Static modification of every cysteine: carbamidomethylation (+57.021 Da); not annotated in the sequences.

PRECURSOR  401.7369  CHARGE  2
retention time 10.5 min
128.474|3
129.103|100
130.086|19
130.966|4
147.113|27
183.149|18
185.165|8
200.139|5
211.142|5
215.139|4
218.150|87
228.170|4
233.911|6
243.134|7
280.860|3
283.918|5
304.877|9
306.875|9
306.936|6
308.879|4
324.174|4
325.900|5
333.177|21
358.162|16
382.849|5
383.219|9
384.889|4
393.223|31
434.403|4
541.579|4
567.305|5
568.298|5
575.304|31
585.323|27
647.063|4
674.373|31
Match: KVLEDAK
Chance of being right: 99%
Share of listed intensity explained: 78%
Protein match: Luminal-binding protein 2 (bip2, Q8T869)
Location: 347-353
Organism: Dictyostelium discoideum
Fragment matches: 129.103: y1-H2O | 130.086: y1-NH3 | 147.113: y1 | 200.139: y2-H2O | 211.142: b2-NH3 | 215.139: int. LE-CO | 218.150: y2 | 228.170: b2 | 243.134: int. LE | 333.177: y3 | 358.162: int. LED | 393.223: parent-NH3^2+ | 568.298: b5-NH3 | 575.304: y5 | 585.323: b5 | 674.373: y6

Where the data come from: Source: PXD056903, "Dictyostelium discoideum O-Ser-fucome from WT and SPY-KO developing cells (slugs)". The sample analysed here came from Dictyostelium discoideum. Sample conditions: strain: AX3; genotype: wild type; treatment: immunoprecipitation with anti-O-Ser-fucose antibody; extract: anti-FOS immunoprecipitate. Digest: trypsin. The peptide ions were fragmented by HCD; the mass spectrometer was Q Exactive Plus.